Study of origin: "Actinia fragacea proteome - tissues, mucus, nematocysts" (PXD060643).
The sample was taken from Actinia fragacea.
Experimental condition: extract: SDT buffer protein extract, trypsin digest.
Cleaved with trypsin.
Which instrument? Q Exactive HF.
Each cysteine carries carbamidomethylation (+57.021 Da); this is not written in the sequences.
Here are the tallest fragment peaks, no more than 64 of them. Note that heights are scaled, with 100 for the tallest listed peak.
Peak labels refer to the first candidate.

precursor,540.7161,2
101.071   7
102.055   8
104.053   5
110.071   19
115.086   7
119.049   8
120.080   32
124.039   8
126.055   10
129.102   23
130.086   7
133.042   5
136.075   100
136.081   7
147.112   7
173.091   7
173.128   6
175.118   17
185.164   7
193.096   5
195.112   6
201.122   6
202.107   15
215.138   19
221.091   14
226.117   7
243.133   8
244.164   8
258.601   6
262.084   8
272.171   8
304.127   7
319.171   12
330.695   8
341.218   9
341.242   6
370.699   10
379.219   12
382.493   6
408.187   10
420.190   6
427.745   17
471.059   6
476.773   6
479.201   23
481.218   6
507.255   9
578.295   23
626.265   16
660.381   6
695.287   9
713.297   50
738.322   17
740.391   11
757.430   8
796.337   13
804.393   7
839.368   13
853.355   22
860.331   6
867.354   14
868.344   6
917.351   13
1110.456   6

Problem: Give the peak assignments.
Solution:
- 104.053: imm(M)
- 120.080: imm(F)
- 133.042: imm(C(cam))
- 136.075: imm(Y)
- 175.118: y1
- 193.096: a2
- 221.091: b2
- 304.127: b3-CH4SO
- 319.171: y3
- 479.201: y4
- 626.265: y5
- 695.287: y6-H2O
- 713.297: y6
- 796.337: y7-CH4SO
- 853.355: y8-CH4SO
- 860.331: y7
- 917.351: y8

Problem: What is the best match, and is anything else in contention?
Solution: YGM[Oxidation]SFCSGR
Certainty: 0.99

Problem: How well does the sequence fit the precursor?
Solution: Calculated m/z 540.7155 implies an error of +1.1 ppm.

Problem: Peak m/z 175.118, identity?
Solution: What appears at m/z 175.118 is y1, namely the last residue (R), charge 1+.

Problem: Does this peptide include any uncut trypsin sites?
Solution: No, none.